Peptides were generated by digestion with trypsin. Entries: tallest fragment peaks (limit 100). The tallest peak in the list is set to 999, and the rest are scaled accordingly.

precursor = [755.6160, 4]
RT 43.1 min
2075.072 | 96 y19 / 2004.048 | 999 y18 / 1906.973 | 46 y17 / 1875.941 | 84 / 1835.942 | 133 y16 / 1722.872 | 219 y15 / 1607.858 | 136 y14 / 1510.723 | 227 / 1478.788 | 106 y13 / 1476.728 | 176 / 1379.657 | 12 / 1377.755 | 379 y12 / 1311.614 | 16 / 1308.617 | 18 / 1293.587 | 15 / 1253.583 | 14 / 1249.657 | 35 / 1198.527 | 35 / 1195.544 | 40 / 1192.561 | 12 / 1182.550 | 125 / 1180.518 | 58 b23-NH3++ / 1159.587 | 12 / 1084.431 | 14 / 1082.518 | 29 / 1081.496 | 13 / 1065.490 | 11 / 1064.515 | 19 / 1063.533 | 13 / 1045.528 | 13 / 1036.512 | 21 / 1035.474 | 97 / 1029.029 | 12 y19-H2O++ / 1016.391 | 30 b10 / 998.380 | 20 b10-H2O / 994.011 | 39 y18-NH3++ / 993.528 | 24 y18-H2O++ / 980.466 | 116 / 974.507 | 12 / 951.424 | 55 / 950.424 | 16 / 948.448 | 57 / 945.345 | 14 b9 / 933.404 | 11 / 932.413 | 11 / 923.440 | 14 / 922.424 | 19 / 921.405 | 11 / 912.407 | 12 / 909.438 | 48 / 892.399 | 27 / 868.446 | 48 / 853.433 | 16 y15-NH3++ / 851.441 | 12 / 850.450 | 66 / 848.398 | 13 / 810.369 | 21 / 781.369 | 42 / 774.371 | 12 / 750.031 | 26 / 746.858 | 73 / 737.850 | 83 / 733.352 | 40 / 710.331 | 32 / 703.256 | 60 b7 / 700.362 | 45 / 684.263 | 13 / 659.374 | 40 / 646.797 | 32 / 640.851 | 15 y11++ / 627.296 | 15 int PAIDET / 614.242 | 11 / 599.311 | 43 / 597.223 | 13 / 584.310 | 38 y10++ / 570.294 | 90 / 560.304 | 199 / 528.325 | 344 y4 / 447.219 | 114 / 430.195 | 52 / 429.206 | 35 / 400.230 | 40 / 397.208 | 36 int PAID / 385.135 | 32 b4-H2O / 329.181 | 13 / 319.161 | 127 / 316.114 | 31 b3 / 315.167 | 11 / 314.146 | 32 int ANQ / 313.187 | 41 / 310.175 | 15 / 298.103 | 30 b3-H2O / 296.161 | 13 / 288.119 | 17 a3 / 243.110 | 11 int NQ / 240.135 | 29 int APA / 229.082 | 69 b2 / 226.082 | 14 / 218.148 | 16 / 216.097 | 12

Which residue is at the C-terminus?
Lysine, K.

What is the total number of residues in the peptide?
The peptide has 28 residues.

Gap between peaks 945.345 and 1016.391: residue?
A residue mass of 71.037, that of alanine (A), matches the observed gap of 71.046.

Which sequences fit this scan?
[Acetyl]-ADSSDNANQAPAIDETPISPSRPDPQRK (prob. 99%)
Probable second peptide in the scan: LSQFSSQYPYYK [z=2] - 310.18 [y2], 329.18 [b3], 570.29 [y4], 733.35 [y5], 948.45 [y7], 1035.47 [y8], 1182.55 [y9]